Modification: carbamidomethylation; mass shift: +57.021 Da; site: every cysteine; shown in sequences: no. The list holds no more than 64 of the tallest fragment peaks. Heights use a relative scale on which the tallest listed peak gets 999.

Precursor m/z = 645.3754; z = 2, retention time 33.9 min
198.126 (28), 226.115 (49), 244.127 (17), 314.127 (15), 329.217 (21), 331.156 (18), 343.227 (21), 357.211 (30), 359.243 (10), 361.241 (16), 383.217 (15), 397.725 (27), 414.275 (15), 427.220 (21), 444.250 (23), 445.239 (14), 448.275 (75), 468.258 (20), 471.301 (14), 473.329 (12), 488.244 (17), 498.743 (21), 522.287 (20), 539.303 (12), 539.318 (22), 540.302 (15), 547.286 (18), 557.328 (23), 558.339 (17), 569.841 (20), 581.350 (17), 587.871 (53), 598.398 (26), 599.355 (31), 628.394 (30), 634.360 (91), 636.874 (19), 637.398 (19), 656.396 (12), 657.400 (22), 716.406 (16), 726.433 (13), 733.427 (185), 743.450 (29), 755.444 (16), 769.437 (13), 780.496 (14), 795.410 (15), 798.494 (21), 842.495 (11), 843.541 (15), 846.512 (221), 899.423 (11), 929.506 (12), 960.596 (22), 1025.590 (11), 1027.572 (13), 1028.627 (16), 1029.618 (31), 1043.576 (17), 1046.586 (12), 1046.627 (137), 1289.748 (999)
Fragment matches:
ion	m/z
b2-H2O	226.12
b2	244.13
internal KSI	329.22
b3	331.16
y3	361.24
b4-NH3	427.22
b4	444.25
y4	448.28
y8-H2O 2+	471.30
b5-H2O	539.32
b5-NH3	540.30
b5	557.33
y10 2+	587.87
y5	634.36
precursor-NH3 2+	636.87
b6	656.40
y6-NH3	716.41
y6	733.43
y7	846.51
b8	929.51
y9-H2O	1028.63
y9-NH3	1029.62
y9	1046.63
precursor	1289.75
Rank 1: DKSIIVWSITK
Confidence: speculative, 35%
Also possible: DKSLIVWSLTK, speculative, 30%; DKSIIVWSLTK, speculative, 30%
Observed mass: 1288.736 Da

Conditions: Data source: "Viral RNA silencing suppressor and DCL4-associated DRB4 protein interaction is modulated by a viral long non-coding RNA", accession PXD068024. Biological source: Nicotiana benthamiana. Conditions of this sample: material: leaf; treatment: TurboID-EYFP-p14 (bait); extract: streptavidin enrichment of biotinylated proteins; dose: 200 µM biotin; time: 40 h post-infiltration plus 6 h biotin; method: timsTOF Pro 2, DDA. Proteins were subjected to digestion with trypsin.